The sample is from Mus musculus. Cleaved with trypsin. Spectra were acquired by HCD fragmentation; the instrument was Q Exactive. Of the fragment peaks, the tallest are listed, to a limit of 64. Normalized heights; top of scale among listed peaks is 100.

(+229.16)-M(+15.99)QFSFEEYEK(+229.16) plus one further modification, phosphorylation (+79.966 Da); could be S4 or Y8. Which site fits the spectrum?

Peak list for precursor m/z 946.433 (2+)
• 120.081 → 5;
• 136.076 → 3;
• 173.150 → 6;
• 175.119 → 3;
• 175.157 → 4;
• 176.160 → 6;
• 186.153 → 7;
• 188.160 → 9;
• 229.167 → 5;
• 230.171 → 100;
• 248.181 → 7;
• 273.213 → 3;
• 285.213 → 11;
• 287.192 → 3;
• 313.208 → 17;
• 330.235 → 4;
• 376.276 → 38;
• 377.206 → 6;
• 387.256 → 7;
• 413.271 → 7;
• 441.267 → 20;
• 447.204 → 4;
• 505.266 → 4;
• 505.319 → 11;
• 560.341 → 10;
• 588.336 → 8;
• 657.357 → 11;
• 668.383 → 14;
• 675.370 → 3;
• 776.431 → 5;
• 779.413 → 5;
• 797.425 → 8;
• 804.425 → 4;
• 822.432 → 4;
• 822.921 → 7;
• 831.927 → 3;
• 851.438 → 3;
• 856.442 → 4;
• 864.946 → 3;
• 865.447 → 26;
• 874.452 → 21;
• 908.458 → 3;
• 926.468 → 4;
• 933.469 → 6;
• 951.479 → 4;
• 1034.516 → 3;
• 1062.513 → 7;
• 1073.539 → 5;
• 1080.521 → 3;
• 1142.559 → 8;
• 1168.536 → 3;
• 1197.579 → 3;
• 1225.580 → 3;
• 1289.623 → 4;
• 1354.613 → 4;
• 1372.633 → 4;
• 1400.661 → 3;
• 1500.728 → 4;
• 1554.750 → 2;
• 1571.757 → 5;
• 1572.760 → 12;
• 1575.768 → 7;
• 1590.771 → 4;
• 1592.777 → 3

It sits on S4: (+229.16)-M(+15.99)QFS(+79.97)FEEYEK(+229.16). Putting the modification on S4 matches y3 at 668.383, y4 at 797.425 and y6 at 1073.539; putting it on Y8 does not.

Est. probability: 99%
Peak labels: {"376.276": "y1", "505.319": "y2", "668.383": "y3", "797.425": "y4", "926.468": "y5", "1073.539": "y6", "377.206": "b1", "505.266": "b2", "779.413": "y4-H2O", "908.458": "y5-H2O", "1142.559": "y7-H3PO4", "1289.623": "y8-H3PO4", "441.267": "b2-CH4SO", "588.336": "b3-CH4SO", "120.081": "imm. F", "136.076": "imm. Y", "230.171": "whole tag"}